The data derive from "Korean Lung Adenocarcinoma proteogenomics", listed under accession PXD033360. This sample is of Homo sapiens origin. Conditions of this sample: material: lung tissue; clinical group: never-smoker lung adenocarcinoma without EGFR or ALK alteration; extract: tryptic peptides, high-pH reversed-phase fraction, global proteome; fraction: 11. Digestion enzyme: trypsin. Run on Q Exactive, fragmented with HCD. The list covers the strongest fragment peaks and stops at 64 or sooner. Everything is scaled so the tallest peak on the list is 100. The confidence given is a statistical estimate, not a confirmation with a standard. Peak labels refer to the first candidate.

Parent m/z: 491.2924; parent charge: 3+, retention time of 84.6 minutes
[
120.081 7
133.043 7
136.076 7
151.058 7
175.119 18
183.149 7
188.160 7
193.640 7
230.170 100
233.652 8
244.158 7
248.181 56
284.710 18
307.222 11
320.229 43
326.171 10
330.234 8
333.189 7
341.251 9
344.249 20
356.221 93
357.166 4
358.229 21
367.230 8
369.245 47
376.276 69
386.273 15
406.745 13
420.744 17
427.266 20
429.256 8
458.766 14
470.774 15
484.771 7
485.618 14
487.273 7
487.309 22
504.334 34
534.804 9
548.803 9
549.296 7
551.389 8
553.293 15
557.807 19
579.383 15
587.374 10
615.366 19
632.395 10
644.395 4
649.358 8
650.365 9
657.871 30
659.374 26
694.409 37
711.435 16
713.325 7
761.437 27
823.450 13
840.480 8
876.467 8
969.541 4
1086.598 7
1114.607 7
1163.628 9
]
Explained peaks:
376.276	y1
504.334	y2
632.395	y3
761.437	y4
876.467	y5
1086.598	y7
386.273	b1
193.640	b1(2+)
711.435	b4
356.221	b4(2+)
840.480	b5
420.744	b5(2+)
484.771	b6(2+)
548.803	b7(2+)
487.309	y2-NH3
244.158	y2-NH3(2+)
615.366	y3-NH3
534.804	y7-H2O(2+)
233.652	b2-NH3(2+)
579.383	b3-NH3
694.409	b4-NH3
823.450	b5-NH3
485.618	p-NH3(3+)
326.171	PLD internal
230.170	whole tag
Putative IDs: {"[+229.1629]-RPLDEQQK[+229.1629]": "99%"}
Modifications: a TMT 6/10/11-plex tag on the N-terminus and a TMT 6/10/11-plex tag on K8
Chemical formula: C58[13C]8H112N16[15N]2O19
Precursor mass error: -0.4 ppm
Share of listed intensity explained: 51%
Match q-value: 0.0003
Species: Homo sapiens
Neutral mass: 1470.855 Da
Likely also present: [+229.1629]-HGEC[+57.0215]IGPNK[+229.1629], charge 3, m/z 490.60; its peaks: b3 553.293, y3 587.374, y4 644.395, b4 713.325